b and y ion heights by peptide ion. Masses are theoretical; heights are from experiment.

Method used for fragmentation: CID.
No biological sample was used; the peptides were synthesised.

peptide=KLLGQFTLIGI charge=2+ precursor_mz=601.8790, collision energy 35
189.12(215) <y2>
242.19(34) <b2>
302.21(154) <y3>
344.21(12) <b6++>
355.27(81) <b3>
394.74(12) <b7++>
412.29(82) <b4>
415.29(61) <y4>
451.28(127) <b8++>
507.82(362) <b9++>
516.34(96) <y5>
536.33(410) <b10++>
540.35(199) <b5>
663.41(159) <y6>
687.42(114) <b6>
788.47(104) <b7>
791.47(17) <y7>
848.49(89) <y8>
901.55(502) <b8>
961.57(53) <y9>
1014.63(999) <b9>
1071.66(231) <b10>
1074.66(2) <y10>

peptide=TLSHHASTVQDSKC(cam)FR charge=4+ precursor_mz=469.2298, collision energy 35
175.12(15) <y1>
204.11(5) <y4+++>
215.14(160) <b2>
216.45(44) <b6+++>
220.12(2) <b4++>
233.12(6) <y5+++>
241.61(7) <y3++>
245.46(12) <b7+++>
279.14(8) <b8+++>
288.65(18) <b5++>
302.17(18) <b3>
305.66(40) <y4++>
312.16(6) <b9+++>
322.19(16) <y2>
324.17(55) <b6++>
347.17(5) <y8+++>
349.18(999) <y5++>
354.85(12) <b10+++>
367.68(40) <b7++>
393.19(39) <b11+++>
406.69(34) <y6++>
418.21(29) <b8++>
433.54(27) <y11+++>
439.23(44) <b4>
464.90(23) <b13+++>
470.72(1) <y7++>
479.23(101) <y12+++>
482.22(110) <y3>
518.24(43) <b14+++>
520.25(60) <y8++>
524.92(144) <y13+++>
531.77(61) <b10++>
553.93(15) <y14+++>
567.27(43) <b15+++>
570.78(152) <y9++>
576.29(58) <b5>
589.28(633) <b11++>
591.62(295) <y15+++>
610.31(76) <y4>
614.29(265) <y10++>
632.80(47) <b12++>
647.33(26) <b6>
649.81(154) <y11++>
696.85(7) <b13++>
697.35(17) <y5>
734.36(16) <b7>
776.86(1) <b14++>
812.37(11) <y6>
830.39(1) <y14++>
835.41(5) <b8>
850.40(1) <b15++>
934.47(13) <b9>
940.43(5) <y7>
1227.58(2) <y10>
1298.62(1) <y11>

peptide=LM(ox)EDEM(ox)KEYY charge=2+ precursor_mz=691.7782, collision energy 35
261.13(45) <b2>
345.14(170) <y2>
375.16(4) <y5++>
390.17(31) <b3>
455.19(28) <b7++>
474.19(11) <y3>
497.20(3) <y7++>
505.20(64) <b4>
519.71(308) <b8++>
561.72(7) <y8++>
601.24(999) <b9++>
634.24(39) <b5>
635.24(44) <y9++>
749.32(44) <y5>
781.27(62) <b6>
878.36(48) <y6>
909.37(61) <b7>
993.39(48) <y7>
1038.41(337) <b8>
1122.43(156) <y8>
1201.48(128) <b9>
1269.46(5) <y9>

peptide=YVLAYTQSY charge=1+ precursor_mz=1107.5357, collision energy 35
376.22(81) <b3>
397.17(48) <y3>
447.26(201) <b4>
498.22(146) <y4>
610.32(557) <b5>
661.28(315) <y5>
711.37(421) <b6>
732.32(215) <y6>
839.43(875) <b7>
845.40(415) <y7>
926.46(999) <b8>
944.47(24) <y8>

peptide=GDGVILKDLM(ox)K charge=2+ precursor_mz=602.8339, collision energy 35
173.06(2) <b2>
230.08(50) <b3>
294.15(33) <y2>
325.68(4) <y5++>
329.15(123) <b4>
342.21(2) <b7++>
382.22(3) <y6++>
399.72(13) <b8++>
407.23(226) <y3>
438.76(108) <y7++>
442.23(109) <b5>
456.26(16) <b9++>
488.30(46) <y8++>
516.81(999) <y9++>
522.26(164) <y4>
529.78(21) <b10++>
555.31(72) <b6>
574.32(45) <y10++>
650.35(246) <y5>
683.41(32) <b7>
763.44(392) <y6>
798.44(307) <b8>
876.52(376) <y7>
911.52(57) <b9>
975.59(6) <y8>
1032.61(14) <y9>
1058.56(114) <b10>

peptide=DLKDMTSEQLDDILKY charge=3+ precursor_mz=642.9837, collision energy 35
182.08(11) <y1>
212.13(1) <y3++>
229.12(3) <b2>
268.68(1) <y4++>
302.14(1) <b5++>
310.18(68) <y2>
326.19(1) <y5++>
357.21(5) <b3>
396.18(1) <b7++>
423.26(23) <y3>
440.24(3) <y7++>
460.71(8) <b8++>
472.24(2) <b4>
504.27(5) <y8++>
524.73(28) <b9++>
536.34(5) <y4>
581.28(55) <b10++>
603.28(10) <b5>
612.31(5) <y10++>
651.37(6) <y5>
662.84(3) <y11++>
696.30(11) <b12++>
704.33(15) <b6>
728.36(2) <y12++>
752.85(71) <b13++>
766.40(38) <y6>
785.87(2) <y13++>
791.36(27) <b7>
809.39(200) <b14++>
849.92(7) <y14++>
873.43(999) <b15++>
879.48(18) <y7>
906.46(1) <y15++>
920.40(15) <b8>
1007.54(9) <y8>
1048.46(15) <b9>
1136.58(1) <y9>
1161.55(4) <b10>
1223.62(1) <y10>
1276.57(3) <b11>
1324.66(1) <y11>
1391.60(2) <b12>
1504.68(8) <b13>
1617.77(30) <b14>

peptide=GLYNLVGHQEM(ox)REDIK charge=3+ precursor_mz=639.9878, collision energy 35
188.12(1) <y3++>
260.20(141) <y2>
334.18(5) <b3>
375.22(3) <y3>
404.21(6) <y6++>
427.73(1) <b8++>
448.22(3) <b4>
468.73(2) <y7++>
504.27(2) <y4>
532.76(2) <y8++>
556.28(2) <b10++>
561.30(12) <b5>
601.29(19) <y9++>
629.80(67) <y10++>
629.80(67) <b11++>
660.37(6) <y5>
660.37(6) <b6>
679.33(110) <y11++>
707.85(3) <b12++>
717.39(2) <b7>
735.87(50) <y12++>
772.37(10) <b13++>
792.89(119) <y13++>
807.40(5) <y6>
829.88(999) <b14++>
854.45(8) <b8>
874.43(160) <y14++>
886.43(48) <b15++>
930.97(1) <y15++>
936.45(3) <y7>
982.51(3) <b9>
1064.50(1) <y8>
1111.55(5) <b10>
1201.56(1) <y9>
1258.58(1) <y10>
1258.59(1) <b11>

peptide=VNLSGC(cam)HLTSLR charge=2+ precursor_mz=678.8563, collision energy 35
214.12(147) <b2>
288.20(48) <y2>
327.20(74) <b3>
363.72(44) <y6++>
375.24(215) <y3>
384.68(5) <b7++>
414.23(35) <b4>
441.22(9) <b8++>
443.73(27) <y7++>
471.26(26) <b5>
472.24(81) <y8++>
476.28(495) <y4>
515.76(503) <y9++>
535.26(5) <b10++>
572.30(999) <y10++>
589.37(290) <y5>
629.32(539) <y11++>
631.29(59) <b6>
726.43(339) <y6>
768.35(123) <b7>
881.43(290) <b8>
886.46(175) <y7>
943.48(608) <y8>
982.48(155) <b9>
1030.51(704) <y9>
1069.51(34) <b10>
1143.59(222) <y10>
1182.59(73) <b11>
1257.64(9) <y11>

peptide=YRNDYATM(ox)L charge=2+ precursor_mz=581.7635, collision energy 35
275.12(2) <b4++>
279.14(409) <y2>
320.17(82) <b2>
356.66(2) <b5++>
380.18(439) <y3>
392.17(3) <b6++>
434.21(46) <b3>
442.70(21) <b7++>
451.22(217) <y4>
500.23(7) <y8++>
516.22(999) <b8++>
614.29(70) <y5>
712.30(401) <b5>
729.31(13) <y6>
783.34(717) <b6>
843.36(56) <y7>
884.39(679) <b7>
999.46(3) <y8>
1031.43(121) <b8>

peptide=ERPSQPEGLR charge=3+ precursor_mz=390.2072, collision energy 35
144.61(1) <y2++>
173.12(1) <y3++>
175.12(7) <y1>
192.11(1) <b3++>
286.15(999) <b2>
286.16(999) <y5++>
288.20(4) <y2>
299.65(290) <b5++>
345.22(99) <y3>
348.18(10) <b6++>
350.19(4) <y6++>
412.70(49) <b7++>
441.21(4) <b8++>
442.24(15) <y8++>
470.24(14) <b4>
474.27(25) <y4>
497.75(2) <b9++>
520.29(1) <y9++>
571.32(592) <y5>
598.29(185) <b5>
699.38(1) <y6>
824.39(1) <b7>

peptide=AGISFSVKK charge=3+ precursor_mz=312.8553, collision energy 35
129.07(86) <b2>
138.11(1) <y2++>
147.11(10) <y1>
187.64(2) <y3++>
231.16(10) <y4++>
242.15(24) <b3>
275.21(5) <y2>
304.69(25) <y5++>
329.18(6) <b4>
348.21(330) <y6++>
374.28(10) <y3>
395.73(32) <b8++>
404.75(860) <y7++>
433.26(999) <y8++>
461.31(28) <y4>
476.25(3) <b5>
563.28(1) <b6>
608.38(13) <y5>
662.35(1) <b7>
695.41(4) <y6>

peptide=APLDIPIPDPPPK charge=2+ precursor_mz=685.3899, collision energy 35
244.17(24) <y2>
282.18(4) <b3>
341.22(64) <y3>
397.21(43) <b4>
430.75(2) <y8++>
438.27(999) <y4>
487.29(1) <y9++>
510.29(194) <b5>
553.30(1) <y5>
601.34(1) <y11++>
607.34(4) <b6>
650.35(39) <y6>
720.43(47) <b7>
763.43(5) <y7>
817.48(2) <b8>
860.49(353) <y8>
932.51(983) <b9>
973.57(27) <y9>
1029.56(2) <b10>
1088.60(17) <y10>
1126.61(1) <b11>
1201.68(8) <y11>
1223.67(1) <b12>